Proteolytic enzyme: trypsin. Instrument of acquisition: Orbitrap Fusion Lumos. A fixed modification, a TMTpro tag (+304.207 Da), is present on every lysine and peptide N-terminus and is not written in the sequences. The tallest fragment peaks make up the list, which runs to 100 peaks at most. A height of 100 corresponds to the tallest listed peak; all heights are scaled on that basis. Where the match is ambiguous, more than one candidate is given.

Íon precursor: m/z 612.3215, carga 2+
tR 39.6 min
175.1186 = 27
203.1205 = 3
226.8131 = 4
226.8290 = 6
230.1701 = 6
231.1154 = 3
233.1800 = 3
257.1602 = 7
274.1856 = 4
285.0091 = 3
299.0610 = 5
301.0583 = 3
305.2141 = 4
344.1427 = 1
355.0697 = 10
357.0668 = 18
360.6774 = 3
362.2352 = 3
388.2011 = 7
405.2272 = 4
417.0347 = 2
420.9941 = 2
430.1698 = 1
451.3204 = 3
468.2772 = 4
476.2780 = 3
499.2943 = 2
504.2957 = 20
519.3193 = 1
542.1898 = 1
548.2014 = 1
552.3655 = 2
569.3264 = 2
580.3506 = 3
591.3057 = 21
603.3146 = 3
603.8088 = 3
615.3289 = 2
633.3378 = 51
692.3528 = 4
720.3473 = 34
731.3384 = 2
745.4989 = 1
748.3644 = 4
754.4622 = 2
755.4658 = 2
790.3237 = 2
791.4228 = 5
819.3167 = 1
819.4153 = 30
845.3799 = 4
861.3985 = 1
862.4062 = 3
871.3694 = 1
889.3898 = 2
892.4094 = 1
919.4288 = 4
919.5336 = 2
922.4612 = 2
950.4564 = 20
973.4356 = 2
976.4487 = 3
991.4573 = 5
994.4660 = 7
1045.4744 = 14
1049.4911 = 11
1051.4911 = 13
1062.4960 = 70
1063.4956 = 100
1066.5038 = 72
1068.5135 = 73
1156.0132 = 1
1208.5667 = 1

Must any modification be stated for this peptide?
None to report.

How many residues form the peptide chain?
The peptide is 8 residues long.

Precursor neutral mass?
The m/z less the proton mass (1.00728), all multiplied by 2, is 1222.628 Da.

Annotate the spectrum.
175.1186 (y1+ +R); 274.1856 (y2+ +V); 405.2272 (y3+ +M); 504.2957 (y4+ +V); 633.3378 (y5+ +E); 748.3644 (y6+ +D); 862.4062 (y7+ +N); 362.2352 (b1+ +G); 476.2780 (b2+ +N); 591.3057 (b3+ +D); 720.3473 (b4+ +E); 819.4153 (b5+ +V); 950.4564 (b6+ +M); 257.1602 (y2-NH3+); 388.2011 (y3-NH3+); 615.3289 (y5-H2O+); 731.3384 (y6-NH3+); 845.3799 (y7-NH3+); 692.3528 (a4+); 791.4228 (a5+); 922.4612 (a6+); 603.3146 (precursor-H2O++); 603.8088 (precursor-NH3++); 344.1427 (internal DEV); 305.2141 (intact tag)

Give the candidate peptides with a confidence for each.
GNDEVMVR
Est. probability: 0.99

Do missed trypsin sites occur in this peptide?
There are none.

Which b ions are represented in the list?
b1, b2, b3, b4, b5 and b6.

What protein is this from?
Aconitate hydratase (acnA, Q6MIH9), residues 714 to 721.

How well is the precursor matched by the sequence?
The error is -1.3 ppm, given a calculated m/z of 612.3223.